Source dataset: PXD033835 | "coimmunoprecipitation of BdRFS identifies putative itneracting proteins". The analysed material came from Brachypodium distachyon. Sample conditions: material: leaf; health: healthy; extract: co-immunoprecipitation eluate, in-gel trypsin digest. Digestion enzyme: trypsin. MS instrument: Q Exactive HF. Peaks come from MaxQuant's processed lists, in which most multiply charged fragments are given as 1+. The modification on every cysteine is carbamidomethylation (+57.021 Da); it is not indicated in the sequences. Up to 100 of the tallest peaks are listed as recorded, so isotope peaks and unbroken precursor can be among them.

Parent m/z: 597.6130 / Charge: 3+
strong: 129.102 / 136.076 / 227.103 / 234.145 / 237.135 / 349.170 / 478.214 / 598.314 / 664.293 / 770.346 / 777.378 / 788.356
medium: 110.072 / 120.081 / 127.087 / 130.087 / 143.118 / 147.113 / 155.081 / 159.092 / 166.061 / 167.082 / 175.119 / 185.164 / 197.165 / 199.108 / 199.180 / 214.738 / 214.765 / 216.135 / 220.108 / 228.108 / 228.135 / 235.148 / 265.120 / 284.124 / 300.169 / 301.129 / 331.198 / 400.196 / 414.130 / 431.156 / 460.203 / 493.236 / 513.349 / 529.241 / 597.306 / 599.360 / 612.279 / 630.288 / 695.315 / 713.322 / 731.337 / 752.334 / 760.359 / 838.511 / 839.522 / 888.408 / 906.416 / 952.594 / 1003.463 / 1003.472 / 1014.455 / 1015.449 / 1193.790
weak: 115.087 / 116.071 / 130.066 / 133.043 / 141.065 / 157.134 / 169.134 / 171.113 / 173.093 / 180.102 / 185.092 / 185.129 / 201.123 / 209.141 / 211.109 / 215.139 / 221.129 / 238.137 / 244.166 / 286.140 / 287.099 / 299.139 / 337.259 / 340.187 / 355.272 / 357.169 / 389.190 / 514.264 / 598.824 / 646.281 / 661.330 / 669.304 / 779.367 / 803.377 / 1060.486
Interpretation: VHYETTGPEIWEDSK (99%)
Elemental formula: C80H115N19O28
Bonds covered: 13 of 14
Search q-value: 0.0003
Protein match: Cysteine synthase (LOC100839817, I1HC84)
Residues: 225-239
Organism: Brachypodium distachyon
Precursor neutral mass: 1789.817 Da
Peak annotations: H immonium 110.07, int. GP-CO 127.09, y1-H2O 129.10, y1-NH3 130.09, Y immonium 136.08, y1 147.11, int. GP 155.08, W immonium 159.09, int. PE-CO 199.11, a2 209.14, y2-H2O 216.14, int. PE 227.10, int. PE 13C 228.11, y2 234.15, y2 13C 235.15, b2 237.14, b2 13C 238.14, b4 2+ 265.12, int. GPE 284.12, int. IW 300.17, int. HY 301.13, int. PEI 340.19, y3 349.17, b6-H2O 2+ 357.17, y6 2+ 389.19, b3 400.20, int. WED 431.16, y4-H2O 460.20, y4 478.21, y8-H2O 2+ 493.24, b4 529.24, b5-H2O 612.28, b5 630.29, y5-H2O 646.28, y5 664.29, b6-H2O 713.32, b6 731.34, y6-NH3 760.36, b7-H2O 770.35, y6 777.38, b7 788.36, y7-H2O 888.41, y7 906.42, y8 1003.47, b9 1014.46, y9 1060.49